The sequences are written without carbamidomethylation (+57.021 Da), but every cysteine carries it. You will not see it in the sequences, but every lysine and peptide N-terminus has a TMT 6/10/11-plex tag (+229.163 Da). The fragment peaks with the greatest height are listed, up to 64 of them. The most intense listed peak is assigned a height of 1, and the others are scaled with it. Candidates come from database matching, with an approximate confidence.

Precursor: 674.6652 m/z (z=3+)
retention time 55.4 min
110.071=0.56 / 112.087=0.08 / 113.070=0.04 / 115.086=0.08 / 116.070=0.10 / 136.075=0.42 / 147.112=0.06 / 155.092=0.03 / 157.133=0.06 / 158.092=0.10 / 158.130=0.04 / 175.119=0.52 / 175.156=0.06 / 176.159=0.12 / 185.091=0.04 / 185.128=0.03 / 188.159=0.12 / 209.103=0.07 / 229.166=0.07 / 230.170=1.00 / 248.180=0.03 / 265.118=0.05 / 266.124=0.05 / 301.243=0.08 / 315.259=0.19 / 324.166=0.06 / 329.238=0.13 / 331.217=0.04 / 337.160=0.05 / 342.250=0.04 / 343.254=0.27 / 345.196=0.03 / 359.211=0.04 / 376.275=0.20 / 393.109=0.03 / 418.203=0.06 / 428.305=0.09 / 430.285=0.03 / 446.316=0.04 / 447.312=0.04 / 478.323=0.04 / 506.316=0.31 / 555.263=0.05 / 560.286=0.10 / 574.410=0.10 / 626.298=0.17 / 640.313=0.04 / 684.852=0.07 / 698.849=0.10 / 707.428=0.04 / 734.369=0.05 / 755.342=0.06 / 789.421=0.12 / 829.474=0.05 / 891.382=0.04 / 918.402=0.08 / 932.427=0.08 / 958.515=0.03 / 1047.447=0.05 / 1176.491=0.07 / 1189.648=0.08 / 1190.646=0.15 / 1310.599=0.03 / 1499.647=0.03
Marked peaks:
ion	m/z
Imm-H	110.071
Imm-R-NH3	112.087
Imm-Y	136.075
y1-NH3	158.092
y1	175.119
int(PS)	185.091
int(AH)	209.103
whole tag	230.170
int(HQ)	266.124
a1	315.259
int(AHQ)	337.160
b1	343.254
y3	418.203
a2	478.323
b2	506.316
y4	555.263
y5	626.298
b9²⁺	698.849
b10²⁺	734.369
y6	755.342
b5-NH3	829.474
y7	918.402
b6-NH3	958.515
y8	1047.447
y9	1176.491
y12-NH3	1499.647
Leading candidate: IYPSREEYEAHQDR
Confidence in the match: confident
Mods: only the fixed ones
Precursor error: -3.4 ppm
Explained intensity: 63%
Bonds covered: 10 of 13
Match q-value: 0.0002
Protein match: E3 ubiquitin-protein ligase RING1 (RING1, Q06587)
Position in protein: 110-123
Precursor neutral mass: 2020.974 Da
Residues whose order the peaks leave open: P3-R5, Q12-D13

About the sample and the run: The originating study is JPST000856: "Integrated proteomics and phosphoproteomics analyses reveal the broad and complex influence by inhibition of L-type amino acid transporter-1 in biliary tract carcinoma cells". The sample material stems from Homo sapiens. Conditions of this sample: strain: KKU-100; material: biliary tract cancer cells; extract: whole proteome. Digestion: trypsin. Instrument | Q Exactive.